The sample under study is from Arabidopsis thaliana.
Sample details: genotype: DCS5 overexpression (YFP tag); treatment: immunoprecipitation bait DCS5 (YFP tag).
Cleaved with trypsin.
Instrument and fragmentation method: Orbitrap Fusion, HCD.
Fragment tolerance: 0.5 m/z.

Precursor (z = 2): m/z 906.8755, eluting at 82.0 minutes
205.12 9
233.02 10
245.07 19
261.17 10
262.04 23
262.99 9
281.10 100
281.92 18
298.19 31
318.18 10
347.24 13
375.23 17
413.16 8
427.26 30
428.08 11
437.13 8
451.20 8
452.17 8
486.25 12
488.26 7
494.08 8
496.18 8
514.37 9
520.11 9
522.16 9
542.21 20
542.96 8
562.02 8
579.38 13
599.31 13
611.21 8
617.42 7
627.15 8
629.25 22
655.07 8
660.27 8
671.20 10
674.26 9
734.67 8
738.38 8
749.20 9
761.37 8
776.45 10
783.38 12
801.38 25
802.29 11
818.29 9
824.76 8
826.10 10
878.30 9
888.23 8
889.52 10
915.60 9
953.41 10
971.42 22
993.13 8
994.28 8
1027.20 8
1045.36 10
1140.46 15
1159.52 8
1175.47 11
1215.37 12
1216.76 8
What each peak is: 245.07 = b2, 281.10 = y2, 413.16 = b4, 451.20 = y4, 542.21 = b5, 671.20 = b6, 1027.20 = b10-H2O, 1045.36 = b10, 1140.46 = b11-H2O, 1215.37 = b12
Ranking:
- DEPAEESDGDLGFGLFD: 0.99
Error: -0.5 ppm
Matched intensity: 26%
Backbone bonds with an ion: 8 of 16
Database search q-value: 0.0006
Measured neutral mass: 1811.736 Da
Residues whose order the peaks leave open: D1-E2, P3-A4, S7-D10, L11-G12, G14-L15, F16-D17